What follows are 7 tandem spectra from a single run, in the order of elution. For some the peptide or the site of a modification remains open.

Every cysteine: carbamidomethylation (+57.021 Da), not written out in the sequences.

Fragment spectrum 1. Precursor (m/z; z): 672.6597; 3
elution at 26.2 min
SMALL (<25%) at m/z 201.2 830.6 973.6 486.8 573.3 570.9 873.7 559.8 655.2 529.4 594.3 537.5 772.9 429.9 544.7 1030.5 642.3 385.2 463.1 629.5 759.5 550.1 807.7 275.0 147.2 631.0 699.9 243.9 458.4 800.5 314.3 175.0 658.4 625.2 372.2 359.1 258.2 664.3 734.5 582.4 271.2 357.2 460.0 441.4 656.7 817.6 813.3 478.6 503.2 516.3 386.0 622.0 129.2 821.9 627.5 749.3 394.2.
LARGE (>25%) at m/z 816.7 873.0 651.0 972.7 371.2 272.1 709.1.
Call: unidentified
Neutral mass: 2014.957 Da

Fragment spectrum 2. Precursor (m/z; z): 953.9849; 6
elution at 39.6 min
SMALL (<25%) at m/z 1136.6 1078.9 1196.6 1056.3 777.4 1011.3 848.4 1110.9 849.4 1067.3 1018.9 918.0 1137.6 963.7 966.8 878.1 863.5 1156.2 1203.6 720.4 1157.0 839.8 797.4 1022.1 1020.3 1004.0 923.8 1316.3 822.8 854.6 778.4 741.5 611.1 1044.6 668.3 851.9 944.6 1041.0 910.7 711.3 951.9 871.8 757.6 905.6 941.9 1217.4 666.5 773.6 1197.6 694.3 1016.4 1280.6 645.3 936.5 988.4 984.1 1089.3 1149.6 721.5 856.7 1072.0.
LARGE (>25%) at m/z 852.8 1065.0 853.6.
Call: unassigned
Neutral mass: 5717.866 Da

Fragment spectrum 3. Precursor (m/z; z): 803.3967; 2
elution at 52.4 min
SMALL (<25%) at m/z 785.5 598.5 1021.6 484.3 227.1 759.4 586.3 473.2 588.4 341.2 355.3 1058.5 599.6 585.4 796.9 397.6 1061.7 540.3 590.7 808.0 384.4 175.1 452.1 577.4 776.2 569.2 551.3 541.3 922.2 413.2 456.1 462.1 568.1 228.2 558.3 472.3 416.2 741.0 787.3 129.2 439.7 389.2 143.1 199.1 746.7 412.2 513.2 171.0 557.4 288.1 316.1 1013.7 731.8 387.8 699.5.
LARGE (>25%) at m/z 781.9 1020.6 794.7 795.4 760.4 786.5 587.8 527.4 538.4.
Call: NDDAGLPEPVAPPASR
P(correct): 98%
Precursor mass error: -0.4 ppm; Neutral mass: 1604.779 Da
Assigned peaks: y1 +R at 175.1 | y5 at 527.4 | y6 +A at 598.5 | y10 at 1020.6 | b4 at 416.2 | b5 +G at 473.2 | b6 +L at 586.3 | b5-NH3 at 456.1 | y10 isotope at 1021.6

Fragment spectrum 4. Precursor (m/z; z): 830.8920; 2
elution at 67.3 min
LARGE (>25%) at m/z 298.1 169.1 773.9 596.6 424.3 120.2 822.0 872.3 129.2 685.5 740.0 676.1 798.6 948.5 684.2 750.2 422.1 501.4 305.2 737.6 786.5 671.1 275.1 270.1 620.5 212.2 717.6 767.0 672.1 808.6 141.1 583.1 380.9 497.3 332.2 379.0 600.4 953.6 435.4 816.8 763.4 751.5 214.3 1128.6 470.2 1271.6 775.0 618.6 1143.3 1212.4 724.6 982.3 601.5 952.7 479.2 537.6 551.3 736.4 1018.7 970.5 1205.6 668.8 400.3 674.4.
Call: no peptide assigned
Neutral mass: 1659.769 Da

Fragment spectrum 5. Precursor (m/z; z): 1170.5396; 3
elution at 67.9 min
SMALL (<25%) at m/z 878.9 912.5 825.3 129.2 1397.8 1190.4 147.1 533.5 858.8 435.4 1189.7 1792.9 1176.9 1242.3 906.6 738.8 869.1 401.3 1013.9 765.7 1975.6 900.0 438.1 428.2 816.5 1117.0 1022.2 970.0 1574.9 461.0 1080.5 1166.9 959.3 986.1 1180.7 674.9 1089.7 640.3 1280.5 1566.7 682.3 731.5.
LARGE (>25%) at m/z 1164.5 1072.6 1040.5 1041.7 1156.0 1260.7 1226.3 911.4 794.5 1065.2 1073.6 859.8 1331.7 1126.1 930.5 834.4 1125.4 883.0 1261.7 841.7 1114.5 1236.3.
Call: unknown
Neutral mass: 3508.597 Da

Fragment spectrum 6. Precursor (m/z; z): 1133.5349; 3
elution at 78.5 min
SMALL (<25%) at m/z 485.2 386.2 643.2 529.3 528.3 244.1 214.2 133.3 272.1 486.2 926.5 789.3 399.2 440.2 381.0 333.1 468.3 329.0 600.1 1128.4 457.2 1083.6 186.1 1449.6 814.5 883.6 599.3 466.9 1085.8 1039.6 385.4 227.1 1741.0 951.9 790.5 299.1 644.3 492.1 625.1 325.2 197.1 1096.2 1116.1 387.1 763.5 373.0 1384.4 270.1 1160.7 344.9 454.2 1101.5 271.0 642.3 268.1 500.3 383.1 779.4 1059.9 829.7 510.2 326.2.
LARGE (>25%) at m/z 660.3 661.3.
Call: DGVNVPSTIEAPTPVASAASTRPEVYEPGDEEN
P(correct): 90%
Precursor mass error: +0.9 ppm; Neutral mass: 3397.583 Da
Assigned peaks: y1 +N at 133.3 | y6 at 660.3 | y7 +E at 789.3 | b3 +DGV at 272.1 | b4 +N at 386.2 | b5 +V at 485.2 | b9 at 883.6 | b11 +EA at 1083.6 | y6-H2O at 642.3 | y6-NH3 at 643.2 | b5-NH3 at 468.3 | y2-H2O or a3 at 244.1 | b4 isotope at 387.1 | b5 isotope at 486.2 | y6-NH3 isotope at 644.3 | y6 isotope at 661.3 | y7 isotope at 790.5

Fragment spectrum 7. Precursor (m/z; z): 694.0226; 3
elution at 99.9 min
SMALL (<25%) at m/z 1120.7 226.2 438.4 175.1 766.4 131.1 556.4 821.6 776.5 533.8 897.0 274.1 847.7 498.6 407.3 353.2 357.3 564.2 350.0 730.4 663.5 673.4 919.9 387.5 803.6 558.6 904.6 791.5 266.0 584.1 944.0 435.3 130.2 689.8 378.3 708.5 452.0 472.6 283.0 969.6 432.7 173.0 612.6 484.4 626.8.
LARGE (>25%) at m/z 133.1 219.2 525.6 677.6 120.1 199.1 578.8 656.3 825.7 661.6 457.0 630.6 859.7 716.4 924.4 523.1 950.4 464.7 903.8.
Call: none found
Neutral mass: 2079.046 Da

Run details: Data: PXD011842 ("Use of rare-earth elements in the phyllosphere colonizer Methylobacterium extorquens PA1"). Sample source (organism): Methylorubrum extorquens PA1. Experimental condition: strain: PA1; material: bacterial cells. Proteins were cut into peptides with trypsin. How were the spectra acquired? On Orbitrap Fusion, using HCD. Fragments were measured at unit resolution, so match them within 0.5 m/z.